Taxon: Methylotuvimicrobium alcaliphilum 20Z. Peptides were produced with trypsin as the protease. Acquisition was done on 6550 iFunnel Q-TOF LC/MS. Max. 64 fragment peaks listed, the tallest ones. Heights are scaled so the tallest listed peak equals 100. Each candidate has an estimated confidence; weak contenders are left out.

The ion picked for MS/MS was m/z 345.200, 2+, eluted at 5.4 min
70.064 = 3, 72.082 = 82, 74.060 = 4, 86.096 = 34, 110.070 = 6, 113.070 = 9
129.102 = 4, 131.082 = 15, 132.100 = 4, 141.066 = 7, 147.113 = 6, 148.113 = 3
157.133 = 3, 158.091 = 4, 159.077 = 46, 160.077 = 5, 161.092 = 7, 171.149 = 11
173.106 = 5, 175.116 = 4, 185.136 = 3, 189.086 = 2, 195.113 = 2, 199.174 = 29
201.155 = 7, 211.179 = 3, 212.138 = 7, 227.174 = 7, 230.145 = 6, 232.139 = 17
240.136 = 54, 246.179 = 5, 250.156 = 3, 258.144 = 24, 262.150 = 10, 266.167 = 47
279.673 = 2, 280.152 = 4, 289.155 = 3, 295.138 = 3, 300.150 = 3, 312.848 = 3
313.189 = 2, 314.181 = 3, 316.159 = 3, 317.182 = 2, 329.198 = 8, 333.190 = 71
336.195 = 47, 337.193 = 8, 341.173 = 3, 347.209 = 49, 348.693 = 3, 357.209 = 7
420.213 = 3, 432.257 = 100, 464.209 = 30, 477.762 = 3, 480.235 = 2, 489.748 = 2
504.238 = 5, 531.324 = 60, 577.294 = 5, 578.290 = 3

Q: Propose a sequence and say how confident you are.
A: GTVVTGR (confident, 99%)

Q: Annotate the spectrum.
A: 72.082: Imm-V, 74.060: Imm-T, 131.082: a2, 141.066: b2-H2O, 158.091: y1-NH3, 159.077: b2, 175.116: y1, 232.139: y2, 240.136: b3-H2O, 258.144: b3, 266.167: y5 2+, 316.159: y3-NH3, 333.190: y3, 336.195: prec-H2O 2+, 357.209: b4, 432.257: y4, 531.324: y5